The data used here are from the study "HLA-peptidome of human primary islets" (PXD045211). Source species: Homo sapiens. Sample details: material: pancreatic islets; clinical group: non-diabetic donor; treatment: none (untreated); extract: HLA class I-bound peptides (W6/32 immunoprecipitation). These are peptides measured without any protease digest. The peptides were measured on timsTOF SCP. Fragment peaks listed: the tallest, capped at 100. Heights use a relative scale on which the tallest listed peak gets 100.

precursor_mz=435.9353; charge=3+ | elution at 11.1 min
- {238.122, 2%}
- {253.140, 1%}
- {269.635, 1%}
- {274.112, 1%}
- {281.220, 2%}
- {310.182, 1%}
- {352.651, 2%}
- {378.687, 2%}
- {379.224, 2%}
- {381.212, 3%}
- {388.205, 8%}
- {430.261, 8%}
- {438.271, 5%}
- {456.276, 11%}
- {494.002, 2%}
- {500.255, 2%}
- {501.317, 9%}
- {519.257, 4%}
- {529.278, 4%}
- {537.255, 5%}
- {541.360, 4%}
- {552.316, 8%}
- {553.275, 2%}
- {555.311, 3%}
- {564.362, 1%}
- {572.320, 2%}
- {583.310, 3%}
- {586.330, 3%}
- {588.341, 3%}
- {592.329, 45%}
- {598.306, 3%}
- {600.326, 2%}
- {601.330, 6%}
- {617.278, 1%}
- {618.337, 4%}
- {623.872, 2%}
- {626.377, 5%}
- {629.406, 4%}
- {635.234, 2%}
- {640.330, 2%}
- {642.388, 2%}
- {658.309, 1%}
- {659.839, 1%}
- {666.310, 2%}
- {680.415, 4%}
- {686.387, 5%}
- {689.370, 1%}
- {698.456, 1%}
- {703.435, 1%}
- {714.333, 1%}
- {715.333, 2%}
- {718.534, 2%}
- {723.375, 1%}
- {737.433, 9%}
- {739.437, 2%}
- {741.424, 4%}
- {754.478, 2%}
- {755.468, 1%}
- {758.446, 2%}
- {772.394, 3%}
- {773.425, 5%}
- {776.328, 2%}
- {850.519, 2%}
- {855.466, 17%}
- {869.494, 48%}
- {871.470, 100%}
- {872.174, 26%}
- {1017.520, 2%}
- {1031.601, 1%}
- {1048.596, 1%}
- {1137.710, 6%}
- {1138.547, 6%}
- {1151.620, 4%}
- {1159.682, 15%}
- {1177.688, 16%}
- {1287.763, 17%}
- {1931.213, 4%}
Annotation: 438.271 = y3; 552.316 = y4; 680.415 = y5; 737.433 = y6; 850.519 = y7; 456.276 = b3; 626.377 = b5; 754.478 = b6; 1031.601 = b8; 1159.682 = b9; 430.261 = prec-17(3+)
Proposed peptide: RLWLGKNYKK 90%
Precursor mass error: +9.4 ppm; Intensity explained: 14%; Backbone bonds with an ion: 7 of 9; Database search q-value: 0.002; From protein: SWI/SNF complex subunit SMARCC2 (SMARCC2, Q8TAQ2); Location: 28-37; Order not shown by the fragments: R1-W3